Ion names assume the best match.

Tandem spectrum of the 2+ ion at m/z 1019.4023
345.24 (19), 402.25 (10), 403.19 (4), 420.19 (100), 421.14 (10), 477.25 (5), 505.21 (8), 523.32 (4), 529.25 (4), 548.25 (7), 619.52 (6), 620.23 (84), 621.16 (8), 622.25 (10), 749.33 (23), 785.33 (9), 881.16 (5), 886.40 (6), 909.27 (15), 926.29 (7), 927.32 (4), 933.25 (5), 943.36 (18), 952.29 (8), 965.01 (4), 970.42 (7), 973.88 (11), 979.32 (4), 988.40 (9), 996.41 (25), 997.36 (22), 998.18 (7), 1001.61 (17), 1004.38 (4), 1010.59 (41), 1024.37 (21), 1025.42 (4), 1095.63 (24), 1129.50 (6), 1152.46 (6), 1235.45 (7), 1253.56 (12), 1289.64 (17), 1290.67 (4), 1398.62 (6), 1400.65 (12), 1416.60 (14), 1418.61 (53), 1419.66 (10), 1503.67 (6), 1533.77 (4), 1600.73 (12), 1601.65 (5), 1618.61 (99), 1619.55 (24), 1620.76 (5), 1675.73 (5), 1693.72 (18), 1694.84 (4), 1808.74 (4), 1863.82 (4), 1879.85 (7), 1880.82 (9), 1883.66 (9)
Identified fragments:
420.19,y4
622.25,y6 +SD
785.33,y7 +Y
886.40,y8 +T
943.36,y9 +G
1129.50,y11 +DA
1289.64,y12 +C(+57.02)
1418.61,y13 +E
1533.77,y14 +D
1693.72,y15 +C(+57.02)
345.24,b1 +(+229.16)-D
505.21,b2 +C(+57.02)
620.23,b3 +D
749.33,b4 +E
909.27,b5 +C(+57.02)
1024.37,b6 +D
1095.63,b7 +A
1152.46,b8 +G
1253.56,b9 +T
1416.60,b10 +Y
1503.67,b11 +S
1618.61,b12 +D
1863.82,b15 +GTS
402.25,y4-H2O
926.29,y9-NH3
1400.65,y13-H2O
1235.45,b9-H2O
1398.62,b10-H2O
1600.73,b12-H2O
477.25,a2
996.41,a6 or y10-H2O
1010.59,parent-H2O 2+
421.14,y4 isotope
621.16,b3 isotope
927.32,y9-NH3 isotope
1025.42,b6 isotope
1290.67,y12 isotope
1419.66,y13 isotope
1601.65,b12-H2O isotope
1619.55,b12 isotope
1694.84,y15 isotope
Shortlist:
* (+229.16)-DC(+57.02)DEC(+57.02)DAGTYSDGTSR (0.99)
Modifications: a TMT 6/10/11-plex tag on the N-terminus, carbamidomethylation on C2 and carbamidomethylation on C5; Cleavages seen: 13 of 15; Protein match: Leucine rich repeat domain protein (PAPYR_1055, A0ABQ8V017); Location: 269-284; Taxon: Paratrimastix pyriformis; Precursor neutral mass: 2036.790 Da; Residues the ladder does not order: G13-S15

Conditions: The specimen is from Paratrimastix pyriformis. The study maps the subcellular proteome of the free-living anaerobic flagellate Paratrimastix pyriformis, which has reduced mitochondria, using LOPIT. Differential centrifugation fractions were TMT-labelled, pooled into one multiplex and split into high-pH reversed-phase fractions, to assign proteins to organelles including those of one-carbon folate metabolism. Sample conditions: material: cells; tmt channels: differential centrifugation subcellular fractions (LOPIT). Digestion enzyme: trypsin. Spectra from Orbitrap Fusion, fragmentation method CID. Expect fragment mass errors of up to 0.5 m/z.